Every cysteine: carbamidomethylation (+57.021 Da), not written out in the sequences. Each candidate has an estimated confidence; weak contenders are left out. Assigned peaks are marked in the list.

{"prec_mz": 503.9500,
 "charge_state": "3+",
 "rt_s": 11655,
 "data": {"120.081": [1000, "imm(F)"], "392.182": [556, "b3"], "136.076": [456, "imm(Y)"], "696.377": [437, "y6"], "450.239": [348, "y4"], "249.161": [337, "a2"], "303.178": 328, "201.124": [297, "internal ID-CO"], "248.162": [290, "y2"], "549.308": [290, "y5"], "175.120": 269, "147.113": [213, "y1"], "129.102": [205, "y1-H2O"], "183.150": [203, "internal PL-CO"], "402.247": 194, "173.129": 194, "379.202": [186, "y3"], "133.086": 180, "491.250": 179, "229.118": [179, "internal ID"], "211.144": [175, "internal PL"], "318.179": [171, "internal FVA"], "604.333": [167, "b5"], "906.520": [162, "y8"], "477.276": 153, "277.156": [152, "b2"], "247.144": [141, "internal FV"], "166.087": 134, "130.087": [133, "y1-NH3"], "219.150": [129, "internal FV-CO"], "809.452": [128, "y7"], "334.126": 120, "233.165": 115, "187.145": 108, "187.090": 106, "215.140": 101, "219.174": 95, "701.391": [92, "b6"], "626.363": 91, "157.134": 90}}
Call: YIDIVPLFVAMTK
Estimated confidence: secure
PTMs: none | Precursor mass error: -2.1 ppm | Cleavages seen: 10 of 12 | Protein: WD repeat-containing protein 35 (WDR35, Q9P2L0) | Residues: 426-438 | Species: Homo sapiens | Residues whose order the peaks leave open: Y1-I2, I4-V5

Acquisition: Organism: Homo sapiens. The sample: run type: fraction series; strain: HEK293; material: cells; dose: 250 µg peptide; fraction: 04. The digesting enzyme was trypsin. Fragmentation technique: HCD.